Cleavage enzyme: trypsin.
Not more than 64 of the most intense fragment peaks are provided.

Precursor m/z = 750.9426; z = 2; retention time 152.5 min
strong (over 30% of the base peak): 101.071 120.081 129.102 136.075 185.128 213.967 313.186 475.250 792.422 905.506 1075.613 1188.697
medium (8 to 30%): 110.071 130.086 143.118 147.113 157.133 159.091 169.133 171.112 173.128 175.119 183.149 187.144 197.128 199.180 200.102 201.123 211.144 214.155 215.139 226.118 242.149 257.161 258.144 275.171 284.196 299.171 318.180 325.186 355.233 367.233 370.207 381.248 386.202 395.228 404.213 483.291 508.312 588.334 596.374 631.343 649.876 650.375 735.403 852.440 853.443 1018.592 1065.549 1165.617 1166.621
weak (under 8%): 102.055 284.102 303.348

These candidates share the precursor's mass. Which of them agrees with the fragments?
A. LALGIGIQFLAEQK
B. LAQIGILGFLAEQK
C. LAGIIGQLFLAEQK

B, sequence LAQIGILGFLAEQK.

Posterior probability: 0.99
Fragment matches:
immonium Q	101.071
immonium E	102.055
immonium F	120.081
y1-H2O	129.102
y1-NH3	130.086
internal-IG-CO	143.118
y1	147.113
a2	157.133
internal-IG	171.112
b2	185.128
internal-AQ	200.102
internal-QI-CO	214.155
internal-QI	242.149
y2-H2O	257.161
y2-NH3	258.144
y2	275.171
internal-IGI	284.196
internal-QIG	299.171
b3	313.186
internal-LGF	318.180
internal-AQIG	370.207
y3-H2O	386.202
y3	404.213
y4	475.250
b5	483.291
y5	588.334
b6	596.374
y12-H2O++	649.876
y12-H2O++ isotope	650.375
y6	735.403
y7	792.422
y8	905.506
y9	1018.592
y10	1075.613
y11	1188.697